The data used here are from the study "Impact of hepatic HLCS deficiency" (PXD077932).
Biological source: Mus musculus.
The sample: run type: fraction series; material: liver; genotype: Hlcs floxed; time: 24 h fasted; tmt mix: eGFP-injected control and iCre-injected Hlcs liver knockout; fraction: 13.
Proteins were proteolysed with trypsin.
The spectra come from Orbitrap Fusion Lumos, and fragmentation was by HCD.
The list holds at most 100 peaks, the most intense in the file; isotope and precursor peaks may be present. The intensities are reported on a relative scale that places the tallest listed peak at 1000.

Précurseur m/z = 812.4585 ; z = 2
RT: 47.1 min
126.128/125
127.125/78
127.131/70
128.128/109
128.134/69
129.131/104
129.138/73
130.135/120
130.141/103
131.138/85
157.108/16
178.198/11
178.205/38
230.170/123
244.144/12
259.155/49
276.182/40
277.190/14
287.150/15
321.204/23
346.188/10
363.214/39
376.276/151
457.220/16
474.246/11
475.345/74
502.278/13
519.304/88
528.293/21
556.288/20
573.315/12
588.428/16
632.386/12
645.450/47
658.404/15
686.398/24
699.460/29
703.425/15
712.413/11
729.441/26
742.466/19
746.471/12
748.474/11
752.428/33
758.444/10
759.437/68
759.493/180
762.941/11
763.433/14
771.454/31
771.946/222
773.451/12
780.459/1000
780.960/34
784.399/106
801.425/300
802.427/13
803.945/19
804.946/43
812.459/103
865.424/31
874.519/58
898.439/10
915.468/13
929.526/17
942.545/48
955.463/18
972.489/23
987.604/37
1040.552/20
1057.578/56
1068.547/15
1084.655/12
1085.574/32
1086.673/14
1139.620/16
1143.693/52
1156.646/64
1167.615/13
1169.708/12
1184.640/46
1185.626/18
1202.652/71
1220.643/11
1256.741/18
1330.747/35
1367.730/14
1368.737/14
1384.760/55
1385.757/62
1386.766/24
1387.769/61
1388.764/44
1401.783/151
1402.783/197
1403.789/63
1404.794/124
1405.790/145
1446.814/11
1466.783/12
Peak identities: 376.276 y1 | 475.345 y2 | 588.428 y3 | 645.450 y4 | 759.493 y5 | 874.519 y6 | 987.604 y7 | 1086.673 y8 | 865.424 b7 | 742.466 y5-NH3 | 1169.708 y9-CH4SO | 1256.741 y10-CH4SO | 287.150 b2-NH3 | 474.246 b4-CH4SO | 573.315 b5-CH4SO | 686.398 b6-CH4SO | 801.425 b7-CH4SO | 915.468 b8-CH4SO | 972.489 b9-CH4SO | 1085.574 b10-CH4SO | 1184.640 b11-CH4SO | 276.182 a2 | 363.214 a3 | 780.459 prec-CH4SO++ | 803.945 prec-NH3++ | 812.459 prec++ | 230.170 cleaved tag | 126.128 tag reporter | 127.125 tag reporter | 127.131 tag reporter | 128.128 tag reporter | 128.134 tag reporter | 129.131 tag reporter | 129.138 tag reporter | 130.135 tag reporter | 130.141 tag reporter | 131.138 tag reporter | 780.960 prec-CH4SO++ 13C | 802.427 b7-CH4SO 13C
Ranked matches:
  RFSM(ox)VIDNGIVK(tmt) - near certain
Mods: oxidation on M4 and a TMT 6/10/11-plex tag on K12
Chemical formula: C69[13C]4H123N18[15N]O20S
Calculated mass: 1622.9017 Da
Bond coverage: 8 of 11
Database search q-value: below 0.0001
Protein match: Peroxiredoxin-5, mitochondrial (Prdx5, P99029)
Location: 176-187
Precursor neutral mass: 1622.902 Da
Residues whose order the peaks leave open: R1-M4